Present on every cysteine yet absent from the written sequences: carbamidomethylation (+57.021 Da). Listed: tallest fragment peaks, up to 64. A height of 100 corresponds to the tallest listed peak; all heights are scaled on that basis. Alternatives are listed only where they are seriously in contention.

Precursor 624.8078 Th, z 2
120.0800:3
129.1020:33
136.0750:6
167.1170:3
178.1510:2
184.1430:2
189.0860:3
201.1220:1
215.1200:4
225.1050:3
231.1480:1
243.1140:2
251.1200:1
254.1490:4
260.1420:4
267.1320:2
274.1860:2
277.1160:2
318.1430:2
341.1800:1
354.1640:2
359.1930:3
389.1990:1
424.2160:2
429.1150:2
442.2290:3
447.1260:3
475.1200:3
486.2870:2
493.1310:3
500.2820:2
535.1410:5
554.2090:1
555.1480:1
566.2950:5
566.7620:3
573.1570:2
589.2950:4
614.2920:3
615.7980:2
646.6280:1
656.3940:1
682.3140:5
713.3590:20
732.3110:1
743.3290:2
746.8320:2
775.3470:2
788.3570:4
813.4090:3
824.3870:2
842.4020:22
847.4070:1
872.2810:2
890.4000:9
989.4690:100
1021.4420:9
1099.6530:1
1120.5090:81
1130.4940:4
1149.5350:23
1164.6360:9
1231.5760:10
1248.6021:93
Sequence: KMFEFYERV
Probability: 99%
Not ruled out: none in contention
Mods: none
Molecular formula: C59H85N13O15S
Bond coverage: 6 of 8
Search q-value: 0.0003
Source protein: NADH dehydrogenase [ubiquinone] iron-sulfur protein 2, mitochondrial (NDUFS2, O75306)
Location: 209-217
Order not shown by the fragments: Y6-E7, R8-V9
Interpreted peaks:
120.0800 imm. F
136.0750 imm. Y
243.1140 b2-NH3
260.1420 b2
274.1860 y2
277.1160 int(FE)
389.1990 b3-H2O
566.2950 y4
615.7980 prec-H2O++
713.3590 y5
824.3870 y6-H2O
842.4020 y6
989.4690 y7
1120.5090 y8
1248.6021 prec

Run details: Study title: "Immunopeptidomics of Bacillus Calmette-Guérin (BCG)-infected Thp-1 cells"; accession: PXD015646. Sample details: organism: Homo sapiens infected with Mycobacterium bovis BCG; strain: THP-1; material: macrophage-like cells (PMA-differentiated); treatment: infection with BCG-GFP; extract: HLA class I-bound peptides (W6/32 immunoprecipitation); fraction: pooled odd HPLC fractions. A protease was not used on the sample before the peptides were measured. The instrument used was Orbitrap Fusion Lumos.